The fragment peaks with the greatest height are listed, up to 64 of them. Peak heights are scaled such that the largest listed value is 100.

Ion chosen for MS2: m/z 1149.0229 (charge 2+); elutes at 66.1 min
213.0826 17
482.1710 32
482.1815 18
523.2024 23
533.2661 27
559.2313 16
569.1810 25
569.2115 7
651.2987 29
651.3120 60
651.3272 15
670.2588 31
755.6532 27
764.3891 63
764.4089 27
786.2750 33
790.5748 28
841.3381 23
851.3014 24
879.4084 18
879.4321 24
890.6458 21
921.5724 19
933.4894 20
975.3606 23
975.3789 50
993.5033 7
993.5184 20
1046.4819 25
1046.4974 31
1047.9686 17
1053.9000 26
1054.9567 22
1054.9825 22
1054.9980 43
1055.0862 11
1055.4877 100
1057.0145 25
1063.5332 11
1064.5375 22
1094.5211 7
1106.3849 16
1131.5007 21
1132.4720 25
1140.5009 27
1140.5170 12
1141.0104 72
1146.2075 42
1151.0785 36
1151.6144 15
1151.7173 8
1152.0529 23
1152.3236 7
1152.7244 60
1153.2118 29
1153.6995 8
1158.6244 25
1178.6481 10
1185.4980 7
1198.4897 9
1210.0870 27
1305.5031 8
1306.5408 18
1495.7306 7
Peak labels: {"y6+": 651.33, "y7+": 764.41, "y8+": 879.43, "y10+": 1063.53, "y14+": 1495.73, "y20++": 1055.00, "b6+": 559.23, "y11-H2O+": 1158.62, "y20-NH3++": 1046.48, "b7-H2O+": 670.26, "b9-H2O+": 841.34, "precursor-NH3++": 1140.52}
Candidate peptides:
1) STPDGTENGDFLALDLGGTNFR | 0.90
Modified residues: none; Formula: C98H149N27O37; Theoretical neutral mass: 2296.0608 Da; Bonds covered: 7 of 21; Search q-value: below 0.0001; Observed mass: 2296.031 Da; Stretches of unproven order: S1-T2, P3-T6, E7-N8, G9-L12, A13-L14, G17-R22

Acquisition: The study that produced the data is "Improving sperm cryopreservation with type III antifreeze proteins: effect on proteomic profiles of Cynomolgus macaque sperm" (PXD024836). Peptides were generated by digestion with trypsin. These spectra were measured on timsTOF Pro.